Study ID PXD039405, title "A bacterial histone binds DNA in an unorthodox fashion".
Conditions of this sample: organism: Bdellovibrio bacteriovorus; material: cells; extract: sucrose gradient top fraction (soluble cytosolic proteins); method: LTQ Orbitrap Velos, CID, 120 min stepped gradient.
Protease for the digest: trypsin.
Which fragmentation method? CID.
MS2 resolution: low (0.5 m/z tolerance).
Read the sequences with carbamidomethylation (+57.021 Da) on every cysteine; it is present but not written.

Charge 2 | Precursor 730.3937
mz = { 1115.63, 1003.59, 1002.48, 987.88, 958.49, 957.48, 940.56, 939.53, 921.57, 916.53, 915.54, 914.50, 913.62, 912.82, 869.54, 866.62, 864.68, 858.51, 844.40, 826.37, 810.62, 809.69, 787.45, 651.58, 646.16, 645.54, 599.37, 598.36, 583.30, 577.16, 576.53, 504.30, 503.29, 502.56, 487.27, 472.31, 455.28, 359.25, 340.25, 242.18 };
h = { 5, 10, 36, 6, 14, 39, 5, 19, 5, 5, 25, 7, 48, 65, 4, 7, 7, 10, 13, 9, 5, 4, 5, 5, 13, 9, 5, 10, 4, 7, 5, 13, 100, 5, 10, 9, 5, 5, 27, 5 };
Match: VASSLSGEILPQMK, probability 99%
Formula: C63H110N16O21S
Theoretical neutral mass: 1458.7752 Da
Intensity explained: 55%
Backbone bonds with an ion: 7 of 13
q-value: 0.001
From protein: AroE protein (aroE, Q6MMW5)
Species: Bdellovibrio bacteriovorus
Measured neutral mass: 1458.773 Da
Stretches of unproven order: V1-A2, E8-I9, P11-K14
Peaks accounted for: {"503.29": "y_4", "504.30": "y_4 iso1", "598.36": "y_5-H2O", "645.54": "y_12²⁺", "826.37": "b_9-H2O", "844.40": "b_9", "858.51": "y_7", "915.54": "y_8", "916.53": "y_8 iso1", "939.53": "b_10-H2O", "940.56": "b_10-H2O iso1", "957.48": "b_10", "958.49": "b_10 iso1", "1002.48": "y_9", "1003.59": "y_9 iso1", "1115.63": "y_10"}